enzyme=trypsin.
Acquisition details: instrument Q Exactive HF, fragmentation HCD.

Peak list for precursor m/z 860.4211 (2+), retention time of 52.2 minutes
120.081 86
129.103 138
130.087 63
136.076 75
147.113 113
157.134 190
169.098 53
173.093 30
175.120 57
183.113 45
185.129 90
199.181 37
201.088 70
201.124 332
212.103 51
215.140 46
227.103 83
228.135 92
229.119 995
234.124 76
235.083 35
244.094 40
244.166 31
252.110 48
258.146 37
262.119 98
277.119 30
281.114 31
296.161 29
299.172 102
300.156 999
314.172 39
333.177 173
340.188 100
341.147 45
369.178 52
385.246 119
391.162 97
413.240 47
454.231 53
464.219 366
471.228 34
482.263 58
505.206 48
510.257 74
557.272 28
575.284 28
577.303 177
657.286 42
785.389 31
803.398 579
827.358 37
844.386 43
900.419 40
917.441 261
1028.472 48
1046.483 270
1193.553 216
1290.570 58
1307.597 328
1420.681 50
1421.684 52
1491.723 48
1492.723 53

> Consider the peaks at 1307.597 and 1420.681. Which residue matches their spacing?
Difference 113.084, in line with leucine or isoleucine (L/I) (residue mass 113.084).

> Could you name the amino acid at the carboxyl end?
Lysine (K)

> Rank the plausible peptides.
VEAINFENPEIMGEK (secure)

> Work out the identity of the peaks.
147.113,y1 +K
333.177,y3 +GE
464.219,y4 +M
577.303,y5 +I
1046.483,y9
1193.553,y10 +F
1307.597,y11 +N
1420.681,y12 +I
1491.723,y13 +A
229.119,b2 +VE
300.156,b3 +A
413.240,b4 +I
803.398,b7 +NFE
917.441,b8 +N
129.103,y1-H2O
130.087,y1-NH3
258.146,y2-H2O
1028.472,y9-H2O
1290.570,y11-NH3
510.257,b5-NH3
785.389,b7-H2O
900.419,b8-NH3
201.124,a2
385.246,a4
157.134,internal-AI-CO
173.093,internal-EA-CO
185.129,internal-AI
201.088,internal-EA
212.103,internal-NP
227.103,internal-PE
228.135,internal-IN
234.124,internal-NF-CO
244.094,internal-EN
262.119,internal-NF
277.119,internal-FE
296.161,internal-EAI-H2O
299.172,internal-AIN
314.172,internal-EAI
340.188,internal-PEI
341.147,internal-ENP
391.162,internal-NFE
454.231,internal-NPEI
471.228,internal-PEIM
505.206,internal-NFEN
120.081,imm. F
1421.684,y12 isotope
1492.723,y13 isotope

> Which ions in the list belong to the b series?
b2, b3, b4, b7 and b8.